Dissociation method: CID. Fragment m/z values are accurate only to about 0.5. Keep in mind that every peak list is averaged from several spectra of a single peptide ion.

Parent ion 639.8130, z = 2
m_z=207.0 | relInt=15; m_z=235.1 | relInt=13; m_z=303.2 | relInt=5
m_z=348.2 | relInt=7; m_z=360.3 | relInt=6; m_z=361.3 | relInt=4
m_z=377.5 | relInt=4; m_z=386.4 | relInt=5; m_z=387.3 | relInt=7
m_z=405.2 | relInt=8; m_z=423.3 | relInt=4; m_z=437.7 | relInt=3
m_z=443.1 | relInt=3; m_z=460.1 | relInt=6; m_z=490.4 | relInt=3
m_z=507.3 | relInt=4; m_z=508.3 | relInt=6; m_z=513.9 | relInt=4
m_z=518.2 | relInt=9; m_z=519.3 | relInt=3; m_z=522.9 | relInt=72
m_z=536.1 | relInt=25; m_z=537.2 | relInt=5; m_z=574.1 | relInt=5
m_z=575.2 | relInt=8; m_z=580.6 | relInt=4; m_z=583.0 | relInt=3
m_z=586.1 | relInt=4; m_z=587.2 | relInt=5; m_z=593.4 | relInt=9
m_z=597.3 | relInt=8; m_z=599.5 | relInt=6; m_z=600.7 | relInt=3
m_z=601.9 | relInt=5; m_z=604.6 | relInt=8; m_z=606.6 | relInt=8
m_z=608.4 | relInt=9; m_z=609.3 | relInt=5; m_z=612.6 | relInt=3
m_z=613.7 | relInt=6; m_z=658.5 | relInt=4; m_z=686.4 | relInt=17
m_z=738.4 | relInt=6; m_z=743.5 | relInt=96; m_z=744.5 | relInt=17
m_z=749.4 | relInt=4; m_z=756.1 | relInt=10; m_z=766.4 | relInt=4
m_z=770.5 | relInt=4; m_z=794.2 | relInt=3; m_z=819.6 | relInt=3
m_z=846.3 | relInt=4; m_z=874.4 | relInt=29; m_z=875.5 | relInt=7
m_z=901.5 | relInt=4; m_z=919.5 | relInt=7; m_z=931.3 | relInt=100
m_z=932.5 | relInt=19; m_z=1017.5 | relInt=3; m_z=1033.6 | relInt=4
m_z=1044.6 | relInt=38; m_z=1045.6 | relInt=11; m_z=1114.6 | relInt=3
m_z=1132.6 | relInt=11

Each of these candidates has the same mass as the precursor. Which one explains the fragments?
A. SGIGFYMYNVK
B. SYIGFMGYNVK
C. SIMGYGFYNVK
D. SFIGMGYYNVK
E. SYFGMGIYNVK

D fits best.

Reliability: 99%
Fragment annotation:
- 207.0: a2
- 235.1: b2
- 348.2: b3
- 360.3: y3
- 387.3: b4-H2O
- 405.2: b4
- 508.3: a5
- 518.2: b5-H2O
- 519.3: b5-H2O iso1
- 522.9: y9 2+
- 536.1: b5
- 537.2: b5 iso1
- 575.2: b6-H2O
- 593.4: b6
- 686.4: y5
- 738.4: b7-H2O
- 743.5: y6
- 744.5: y6 iso1
- 756.1: b7
- 874.4: y7
- 875.5: y7 iso1
- 901.5: b8-H2O
- 919.5: b8
- 931.3: y8
- 1033.6: b9
- 1044.6: y9
- 1045.6: y9 iso1
- 1114.6: b10-H2O
- 1132.6: b10